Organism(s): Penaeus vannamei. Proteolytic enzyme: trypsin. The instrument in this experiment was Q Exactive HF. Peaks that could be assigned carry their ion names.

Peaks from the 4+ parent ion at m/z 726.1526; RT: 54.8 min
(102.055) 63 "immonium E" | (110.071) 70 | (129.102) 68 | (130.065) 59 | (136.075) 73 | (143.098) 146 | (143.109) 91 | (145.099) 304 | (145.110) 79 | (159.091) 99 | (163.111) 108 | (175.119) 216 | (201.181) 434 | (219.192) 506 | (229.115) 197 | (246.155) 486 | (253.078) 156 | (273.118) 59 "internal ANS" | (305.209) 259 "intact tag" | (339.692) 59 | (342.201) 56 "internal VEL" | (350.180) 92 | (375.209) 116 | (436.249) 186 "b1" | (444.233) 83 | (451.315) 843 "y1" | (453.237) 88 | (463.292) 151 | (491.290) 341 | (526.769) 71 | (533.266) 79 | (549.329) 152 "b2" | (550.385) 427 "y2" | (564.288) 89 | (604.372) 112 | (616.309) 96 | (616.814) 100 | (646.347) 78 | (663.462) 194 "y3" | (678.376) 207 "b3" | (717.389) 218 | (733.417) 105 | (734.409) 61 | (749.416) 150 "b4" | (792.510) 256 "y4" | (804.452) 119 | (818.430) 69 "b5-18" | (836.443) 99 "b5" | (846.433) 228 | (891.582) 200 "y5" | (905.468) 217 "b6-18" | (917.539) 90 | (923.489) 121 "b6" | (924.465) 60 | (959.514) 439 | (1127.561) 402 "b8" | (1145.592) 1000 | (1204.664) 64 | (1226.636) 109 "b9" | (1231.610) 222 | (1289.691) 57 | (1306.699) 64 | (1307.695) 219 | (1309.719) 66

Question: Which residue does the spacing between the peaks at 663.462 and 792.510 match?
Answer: Delta = 129.048; match: glutamate (E) (residue mass 129.043).

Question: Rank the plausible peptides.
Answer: (itraq8)-MIEASSFGVLDANSANVVELVK(itraq8)
Estimated confidence: confident
Further peaks fit a co-eluting peptide: (itraq8)-WLEAIASEAR, charge 2, m/z 725.40; its peaks: y1 175.12, y2 246.16, y5 533.27, b2 604.37, y6 646.35, y7 717.39, b3 733.42, b4 804.45, b5 917.54, y9 959.51